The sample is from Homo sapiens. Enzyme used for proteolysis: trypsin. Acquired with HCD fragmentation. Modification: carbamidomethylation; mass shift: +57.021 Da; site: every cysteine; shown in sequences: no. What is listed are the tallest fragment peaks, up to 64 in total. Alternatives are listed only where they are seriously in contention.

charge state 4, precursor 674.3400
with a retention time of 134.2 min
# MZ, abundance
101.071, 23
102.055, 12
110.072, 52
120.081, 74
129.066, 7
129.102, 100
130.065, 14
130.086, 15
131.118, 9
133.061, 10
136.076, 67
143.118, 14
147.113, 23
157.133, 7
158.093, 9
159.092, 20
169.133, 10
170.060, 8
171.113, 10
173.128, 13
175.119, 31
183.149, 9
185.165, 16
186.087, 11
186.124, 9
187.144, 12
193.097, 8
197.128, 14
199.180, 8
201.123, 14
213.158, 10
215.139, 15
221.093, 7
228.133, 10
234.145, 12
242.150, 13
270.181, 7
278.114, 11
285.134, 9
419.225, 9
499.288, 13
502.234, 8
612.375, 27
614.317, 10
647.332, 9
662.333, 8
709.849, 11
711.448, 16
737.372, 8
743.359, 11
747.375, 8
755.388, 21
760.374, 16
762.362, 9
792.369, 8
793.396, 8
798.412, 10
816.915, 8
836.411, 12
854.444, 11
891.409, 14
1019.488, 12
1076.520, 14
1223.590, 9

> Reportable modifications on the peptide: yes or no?
The answer is no.

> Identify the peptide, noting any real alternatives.
LQFHTGAVQGYGLVFGKEDLDNASK
Assignment confidence: 0.90
Alternative assignments: none

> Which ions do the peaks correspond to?
y1-H2O (129.102) | Imm-F (120.081) | Imm-Y (136.076) | Imm-H (110.072) | y1 (147.113) | Imm-Q (101.071) | b7 (755.388) | y1-NH3 (130.086) | y10 (1076.520) | y8 (891.409) | b2 (242.150) | y2 (234.145) | Imm-E (102.055) | internal-GYG (278.114) | b8 (854.444) | internal-GAV (228.133) | y4 (419.225) | y6 (647.332) | y7 (762.362) | y11 (1223.590) | b7-H2O (737.372) | internal-GLV (270.181)